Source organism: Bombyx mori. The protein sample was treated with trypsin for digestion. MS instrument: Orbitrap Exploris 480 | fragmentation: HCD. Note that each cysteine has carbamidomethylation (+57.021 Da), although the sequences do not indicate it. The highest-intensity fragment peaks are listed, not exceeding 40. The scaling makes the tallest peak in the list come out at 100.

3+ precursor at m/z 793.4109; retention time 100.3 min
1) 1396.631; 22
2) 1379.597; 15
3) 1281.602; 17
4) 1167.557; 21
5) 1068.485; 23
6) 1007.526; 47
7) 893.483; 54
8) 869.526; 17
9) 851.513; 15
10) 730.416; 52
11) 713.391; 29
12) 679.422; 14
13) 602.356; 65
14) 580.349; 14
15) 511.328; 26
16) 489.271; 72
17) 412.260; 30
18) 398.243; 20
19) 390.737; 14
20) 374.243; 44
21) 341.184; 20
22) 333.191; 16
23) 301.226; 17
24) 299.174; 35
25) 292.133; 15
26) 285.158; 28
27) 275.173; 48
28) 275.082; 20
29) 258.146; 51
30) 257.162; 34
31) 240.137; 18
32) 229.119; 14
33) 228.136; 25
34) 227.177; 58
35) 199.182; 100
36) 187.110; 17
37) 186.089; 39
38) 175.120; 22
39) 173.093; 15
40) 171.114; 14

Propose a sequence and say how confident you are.
LLGQVSVTALDNCNYQLDVQK
Probability: 0.99
Other contenders: n/a

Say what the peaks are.
171.114 (internal-LG), 173.093 (internal-TA), 186.089 (internal-GQ), 187.110 (internal-VS), 199.182 (a_2), 227.177 (b_2), 228.136 (internal-QV), 229.119 (internal-LD), 257.162 (y_2-H2O), 258.146 (y_2-NH3), 275.082 (internal-NC), 275.173 (y_2), 285.158 (internal-GQV), 292.133 (internal-YQ), 299.174 (internal-LGQ), 374.243 (y_3), 398.243 (internal-LGQV), 412.260 (b_4), 489.271 (y_4), 511.328 (b_5), 580.349 (b_6-H2O), 602.356 (y_5), 679.422 (b_7-H2O), 713.391 (y_6-NH3), 730.416 (y_6), 851.513 (b_9-H2O), 893.483 (y_7), 1007.526 (y_8), 1167.557 (y_9), 1281.602 (y_10), 1379.597 (y_11-NH3), 1396.631 (y_11)

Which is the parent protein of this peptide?
Apolipophorins (A0A8R2AHC4), residues 69 to 89; the same sequence is also encoded elsewhere (other genes: 2).

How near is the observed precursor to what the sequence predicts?
From the calculated m/z, 793.4055, an error of +6.8 ppm follows.

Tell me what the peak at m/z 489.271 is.
At m/z 489.271 the ion is y_4, which denotes the last 4 residues (DVQK), charge 1+.

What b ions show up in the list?
b2, b4 and b5.